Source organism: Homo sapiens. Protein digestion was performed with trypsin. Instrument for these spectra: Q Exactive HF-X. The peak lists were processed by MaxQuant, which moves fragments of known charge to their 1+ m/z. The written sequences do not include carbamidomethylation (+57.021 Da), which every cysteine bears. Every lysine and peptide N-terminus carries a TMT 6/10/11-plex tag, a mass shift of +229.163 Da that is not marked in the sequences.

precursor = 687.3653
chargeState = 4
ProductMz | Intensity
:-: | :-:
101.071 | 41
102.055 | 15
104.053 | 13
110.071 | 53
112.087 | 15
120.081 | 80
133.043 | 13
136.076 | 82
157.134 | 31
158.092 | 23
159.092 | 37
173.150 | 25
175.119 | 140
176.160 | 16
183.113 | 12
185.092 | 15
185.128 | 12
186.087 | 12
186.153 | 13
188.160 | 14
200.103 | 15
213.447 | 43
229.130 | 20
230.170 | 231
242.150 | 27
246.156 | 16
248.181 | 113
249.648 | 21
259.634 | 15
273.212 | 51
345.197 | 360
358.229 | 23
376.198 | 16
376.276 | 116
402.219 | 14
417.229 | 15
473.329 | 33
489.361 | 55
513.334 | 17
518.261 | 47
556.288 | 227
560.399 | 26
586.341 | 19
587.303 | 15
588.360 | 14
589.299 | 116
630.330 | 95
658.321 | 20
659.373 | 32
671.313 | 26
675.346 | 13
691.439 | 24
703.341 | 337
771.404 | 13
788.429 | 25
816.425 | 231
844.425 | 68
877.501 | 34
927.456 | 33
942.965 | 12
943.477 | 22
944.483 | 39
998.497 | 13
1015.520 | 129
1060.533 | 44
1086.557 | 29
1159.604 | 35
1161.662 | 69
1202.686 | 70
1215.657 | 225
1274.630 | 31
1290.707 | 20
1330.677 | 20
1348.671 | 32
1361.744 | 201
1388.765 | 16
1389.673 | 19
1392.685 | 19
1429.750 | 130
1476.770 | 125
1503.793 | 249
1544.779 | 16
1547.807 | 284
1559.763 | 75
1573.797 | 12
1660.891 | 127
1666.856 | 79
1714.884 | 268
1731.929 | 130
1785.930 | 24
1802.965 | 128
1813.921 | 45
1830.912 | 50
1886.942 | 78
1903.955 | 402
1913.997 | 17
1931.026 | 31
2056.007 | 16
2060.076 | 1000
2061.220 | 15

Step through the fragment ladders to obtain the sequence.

The precursor's neutral mass is 2745.432 Da, given m/z 687.3653 and charge 4+.

Stepping through the y ions from the C-terminus, beginning from water plus a proton (19.018):
y1 376.276: +357.258 = K(+229.16)
y2 489.361: +113.085 = L/I
y3 560.399: +71.038 = A
y4 691.439: +131.040 = M
y ion 877.501: +186.062 = a gap consistent with W, or A + D, or E + G
y ion 1161.662: +284.161 = a gap consistent with Q + R
y ion 1290.707: +129.045 = E
y ion 1361.744: +71.037 = A
y ion 1476.770: +115.026 = D
y ion 1547.807: +71.037 = A
y ion 1660.891: +113.084 = L/I
y ion 1731.929: +71.038 = A
y ion 1802.965: +71.036 = A
y ion 1931.026: +128.061 = Q
From the last y ion to the whole peptide (MH+): 815.41 = a gap of unknown composition

b ladder from the N-terminus, baseline proton = 1.007:
b1 358.229: +357.222 = Q with the terminal +229.16
b2 518.261: +160.032 = C(+57.02)
b3 589.299: +71.038 = A
b4 703.341: +114.042 = N
b5 816.425: +113.084 = L/I
b6 944.483: +128.058 = Q
b7 1015.520: +71.037 = A
b8 1086.557: +71.037 = A
b ion 2056.007: +969.450 = a gap of unknown composition

What the steps support is QCANLQAALADAE{284.161}{186.062}MALK; they leave the rest open. Read L as L or I.

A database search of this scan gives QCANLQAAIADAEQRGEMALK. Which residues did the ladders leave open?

284.161 = QR (calculated 284.160)
186.062 = GE (calculated 186.064)
The peptide's calculated mass is 2745.431 Da.

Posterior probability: 0.99
Fragment matches: imm(Q) 101.071 | imm(E) 102.055 | imm(M) 104.053 | imm(R-NH3) 112.087 | imm(C(cam)) 133.043 | intact tag 230.170 | b1+ 358.229 | y1+ 376.276 | y2+ 489.361 | b2+ 518.261 | y3+ 560.399 | b3+ 589.299 | a4+ 675.346 | y4+ 691.439 | b4+ 703.341 | a5+ 788.429 | b5+ 816.425 | y6+ 877.501 | b6-NH3+ 927.456 | b6+ 944.483 | b7-NH3+ 998.497 | b7+ 1015.520 | b8+ 1086.557 | y8+ 1161.662 | y9+ 1290.707 | y10+ 1361.744 | y11+ 1476.770 | y12+ 1547.807 | y13+ 1660.891 | y14+ 1731.929 | y15-NH3+ 1785.930 | y15+ 1802.965 | y16-NH3+ 1913.997 | y16+ 1931.026 | b17+ 2056.007